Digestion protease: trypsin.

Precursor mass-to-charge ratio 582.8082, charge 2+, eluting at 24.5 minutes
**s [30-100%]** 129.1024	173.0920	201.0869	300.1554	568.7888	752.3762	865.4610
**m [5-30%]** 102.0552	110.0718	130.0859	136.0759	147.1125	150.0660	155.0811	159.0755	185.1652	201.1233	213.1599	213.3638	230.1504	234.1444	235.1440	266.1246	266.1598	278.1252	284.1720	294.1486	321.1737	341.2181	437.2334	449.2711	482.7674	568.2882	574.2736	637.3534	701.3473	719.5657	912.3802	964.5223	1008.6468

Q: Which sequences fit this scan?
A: AEVLDSTKSSK
Conf.: confident

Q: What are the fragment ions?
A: imm(E) 102.0552, y1-H2O 129.1024, y1-NH3 130.0859, y1 147.1125, a2 173.0920, VL-CO internal 185.1652, b2 201.0869, VL internal 213.1599, TK internal 230.1504, y2 234.1444, b3 300.1554, y3 321.1737, y4 449.2711, y9++ 482.7674, y6 637.3534, y7 752.3762, y8 865.4610, y9 964.5223

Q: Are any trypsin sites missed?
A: Uncut after K8; total 1.